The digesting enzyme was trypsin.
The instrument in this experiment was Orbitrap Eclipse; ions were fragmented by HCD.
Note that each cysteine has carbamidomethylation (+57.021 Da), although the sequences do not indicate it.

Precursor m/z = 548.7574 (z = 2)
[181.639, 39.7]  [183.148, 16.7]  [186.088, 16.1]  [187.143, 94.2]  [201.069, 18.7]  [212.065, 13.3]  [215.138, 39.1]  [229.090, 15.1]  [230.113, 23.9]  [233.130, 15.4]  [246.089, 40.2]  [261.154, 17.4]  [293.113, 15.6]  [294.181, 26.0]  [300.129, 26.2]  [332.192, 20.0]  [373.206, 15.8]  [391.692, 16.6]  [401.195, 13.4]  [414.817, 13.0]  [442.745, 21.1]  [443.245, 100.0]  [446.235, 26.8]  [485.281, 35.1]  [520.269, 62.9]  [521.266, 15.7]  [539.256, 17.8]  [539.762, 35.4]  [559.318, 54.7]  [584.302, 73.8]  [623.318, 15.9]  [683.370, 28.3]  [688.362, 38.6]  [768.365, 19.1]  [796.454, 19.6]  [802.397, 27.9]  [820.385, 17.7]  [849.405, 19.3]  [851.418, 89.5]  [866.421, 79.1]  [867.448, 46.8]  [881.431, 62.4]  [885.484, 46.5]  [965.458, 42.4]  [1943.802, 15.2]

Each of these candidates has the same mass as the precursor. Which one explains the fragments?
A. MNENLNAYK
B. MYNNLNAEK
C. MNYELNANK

MNYELNANK, choice C.

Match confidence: 99%
Fragment annotation: 246.089 b2, 261.154 y2, 300.129 NAN internal, 332.192 y3, 446.235 y4, 559.318 y5, 688.362 y6, 851.418 y7, 965.458 y8